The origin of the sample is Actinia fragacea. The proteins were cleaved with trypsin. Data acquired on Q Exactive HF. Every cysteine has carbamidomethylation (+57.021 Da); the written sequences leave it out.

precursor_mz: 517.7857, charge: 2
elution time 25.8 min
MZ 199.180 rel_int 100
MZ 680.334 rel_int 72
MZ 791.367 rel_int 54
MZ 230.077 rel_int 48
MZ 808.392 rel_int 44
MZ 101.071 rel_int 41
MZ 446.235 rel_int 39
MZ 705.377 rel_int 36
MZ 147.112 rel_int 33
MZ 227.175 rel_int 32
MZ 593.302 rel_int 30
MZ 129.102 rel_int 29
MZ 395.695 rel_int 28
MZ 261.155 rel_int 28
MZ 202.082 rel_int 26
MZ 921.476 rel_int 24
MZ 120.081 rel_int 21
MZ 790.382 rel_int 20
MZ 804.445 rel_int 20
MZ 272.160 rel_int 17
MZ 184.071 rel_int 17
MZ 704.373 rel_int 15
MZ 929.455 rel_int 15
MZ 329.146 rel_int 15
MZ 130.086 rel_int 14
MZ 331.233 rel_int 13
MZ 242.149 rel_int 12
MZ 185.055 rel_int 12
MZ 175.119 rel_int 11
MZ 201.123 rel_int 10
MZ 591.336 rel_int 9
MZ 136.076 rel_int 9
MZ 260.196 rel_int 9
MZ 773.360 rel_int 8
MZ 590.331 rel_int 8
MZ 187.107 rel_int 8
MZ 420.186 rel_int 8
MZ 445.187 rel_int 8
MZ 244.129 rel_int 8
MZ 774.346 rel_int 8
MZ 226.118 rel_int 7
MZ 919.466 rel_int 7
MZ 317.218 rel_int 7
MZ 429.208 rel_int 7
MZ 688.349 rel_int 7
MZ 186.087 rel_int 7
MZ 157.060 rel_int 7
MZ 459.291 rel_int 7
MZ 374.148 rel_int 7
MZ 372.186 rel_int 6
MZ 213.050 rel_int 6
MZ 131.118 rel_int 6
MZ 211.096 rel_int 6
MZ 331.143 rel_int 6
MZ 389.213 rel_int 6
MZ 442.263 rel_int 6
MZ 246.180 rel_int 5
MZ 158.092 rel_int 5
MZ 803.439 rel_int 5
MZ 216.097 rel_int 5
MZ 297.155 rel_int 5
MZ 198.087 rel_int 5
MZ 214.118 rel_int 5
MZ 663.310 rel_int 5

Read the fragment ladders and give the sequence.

The neutral mass is 1033.557 Da for the 2+ precursor at m/z 517.7857.

From a start of water plus a proton (19.018), the y ions read from the C-terminal end:
y1 147.112: +128.094 = K
y2 261.155: +114.043 = N
y3 389.213: +128.058 = Q
y4 446.235: +57.022 = G
y5 593.302: +147.067 = F
y6 680.334: +87.032 = S
y7 808.392: +128.058 = Q
y8 921.476: +113.084 = L/I
MH+ - last y ion: 113.09 = L/I

b-ion ladder, read starting at the N-terminus, from a single proton (1.007):
b2 227.175: +226.168 = possibly L/I + L/I
b4 442.263: +215.088 = a gap that could be N + T, or Q + S

The peptide that matches is ILQSFGQNK, with a calculated mass of 1033.556 Da. The ladders do not distinguish L from I.

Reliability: 99%
Labelled peaks: 101.071 (imm(Q)) | 120.081 (imm(F)) | 129.102 (y1-H2O) | 130.086 (y1-NH3) | 147.112 (y1) | 158.092 (int. GQ-CO) | 186.087 (int. GQ) | 198.087 (int. QS-H2O) | 199.180 (a2) | 216.097 (int. QS) | 227.175 (b2) | 242.149 (int. LQ) | 244.129 (y2-NH3) | 261.155 (y2) | 297.155 (y5^2) | 372.186 (y3-NH3) | 389.213 (y3) | 395.695 (y7-H2O^2) | 420.186 (int. QSFG) | 429.208 (y4-NH3) | 442.263 (b4) | 446.235 (y4) | 593.302 (y5) | 663.310 (y6-NH3) | 680.334 (y6) | 790.382 (y7-H2O) | 791.367 (y7-NH3) | 808.392 (y7) | 921.476 (y8)
Probably co-isolated: NDVNMQALK, 2+, precursor 516.76. Ions: 230.077 (b2) | 260.196 (y2) | 329.146 (b3) | 331.233 (y3) | 459.291 (y4) | 590.331 (y5) | 704.373 (y6) | 803.439 (y7)